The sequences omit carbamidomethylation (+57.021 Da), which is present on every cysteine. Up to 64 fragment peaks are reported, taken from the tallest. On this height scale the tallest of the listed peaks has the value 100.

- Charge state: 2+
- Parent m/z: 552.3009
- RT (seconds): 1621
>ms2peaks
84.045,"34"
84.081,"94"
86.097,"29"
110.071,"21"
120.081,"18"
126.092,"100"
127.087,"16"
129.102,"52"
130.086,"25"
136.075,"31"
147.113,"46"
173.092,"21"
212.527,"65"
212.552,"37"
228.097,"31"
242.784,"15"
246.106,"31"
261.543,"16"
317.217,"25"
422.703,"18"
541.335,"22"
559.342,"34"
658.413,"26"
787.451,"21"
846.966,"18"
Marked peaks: 147.113: y1 +K, 317.217: y2 +K(ac), 559.342: y4 +EL, 658.413: y5 +V, 787.451: y6 +E, 246.106: b3 +SGT, 129.102: y1-H2O, 130.086: y1-NH3, 541.335: y4-H2O, 228.097: b3-H2O, 84.045: imm. E-H2O, 84.081: imm. K-NH3, 86.097: imm. L/I, 126.092: imm. K(ac)-NH3
Top candidate: SGTAEVELK(ac)K
Match confidence: firm
Elemental formula: C47H82N12O18; Error: +0.2 ppm; Intensity explained: 67%; Termini: one end was not made by the enzyme; Residues the ladder does not order: S1-T3, E7-L8

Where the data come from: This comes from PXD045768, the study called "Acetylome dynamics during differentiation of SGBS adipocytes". This one is from Homo sapiens. Experimental condition: strain: SGBS; material: differentiating adipocytes (cells); treatment: adipogenic differentiation; extract: acetyl-lysine immunoaffinity enriched peptides. The sample was digested using trypsin. Note that the instrument was Q Exactive HF.